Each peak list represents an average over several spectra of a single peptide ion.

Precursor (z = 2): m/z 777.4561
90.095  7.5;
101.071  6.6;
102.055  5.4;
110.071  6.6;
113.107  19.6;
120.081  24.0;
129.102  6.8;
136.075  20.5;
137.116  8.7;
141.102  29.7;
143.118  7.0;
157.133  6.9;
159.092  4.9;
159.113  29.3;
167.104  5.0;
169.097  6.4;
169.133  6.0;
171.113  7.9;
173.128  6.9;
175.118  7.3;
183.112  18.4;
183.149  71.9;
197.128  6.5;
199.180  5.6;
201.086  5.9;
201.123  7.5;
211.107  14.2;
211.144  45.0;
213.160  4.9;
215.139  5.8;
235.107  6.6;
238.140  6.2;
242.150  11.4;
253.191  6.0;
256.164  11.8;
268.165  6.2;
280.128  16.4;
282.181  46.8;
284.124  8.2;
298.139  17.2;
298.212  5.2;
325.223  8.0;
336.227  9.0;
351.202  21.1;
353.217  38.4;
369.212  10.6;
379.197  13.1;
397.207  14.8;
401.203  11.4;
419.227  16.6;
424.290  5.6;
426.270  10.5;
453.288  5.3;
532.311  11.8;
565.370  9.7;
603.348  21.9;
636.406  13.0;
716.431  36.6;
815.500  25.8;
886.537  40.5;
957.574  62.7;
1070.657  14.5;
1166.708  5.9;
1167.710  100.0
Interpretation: QVSVPLAAVLAIYAR(-17.03) - 60%; else LLHRPLAEHVVNR - 15%
Identified fragments, assuming the first:
90.095  7.5 none;
101.071  6.6 a1;
102.055  5.4 none;
110.071  6.6 none;
113.107  19.6 none;
120.081  24.0 none;
129.102  6.8 none;
136.075  20.5 immonium Y;
137.116  8.7 none;
141.102  29.7 none;
143.118  7.0 none;
157.133  6.9 none;
159.092  4.9 none;
159.113  29.3 none;
167.104  5.0 none;
169.097  6.4 none;
169.133  6.0 none;
171.113  7.9 none;
173.128  6.9 none;
175.118  7.3 none;
183.112  18.4 none;
183.149  71.9 none;
197.128  6.5 none;
199.180  5.6 none;
201.086  5.9 none;
201.123  7.5 none;
211.107  14.2 b2-NH3;
211.144  45.0 none;
213.160  4.9 none;
215.139  5.8 none;
235.107  6.6 none;
238.140  6.2 none;
242.150  11.4 none;
253.191  6.0 none;
256.164  11.8 none;
268.165  6.2 none;
280.128  16.4 none;
282.181  46.8 none;
284.124  8.2 none;
298.139  17.2 b3-NH3;
298.212  5.2 none;
325.223  8.0 none;
336.227  9.0 none;
351.202  21.1 none;
353.217  38.4 none;
369.212  10.6 none;
379.197  13.1 none;
397.207  14.8 b4-NH3;
401.203  11.4 none;
419.227  16.6 none;
424.290  5.6 none;
426.270  10.5 none;
453.288  5.3 none;
532.311  11.8 none;
565.370  9.7 none;
603.348  21.9 none;
636.406  13.0 none;
716.431  36.6 none;
815.500  25.8 none;
886.537  40.5 none;
957.574  62.7 none;
1070.657  14.5 none;
1166.708  5.9 none;
1167.710  100.0 none

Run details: Sampled organism(s): Escherichia coli. Fragmentation method: HCD.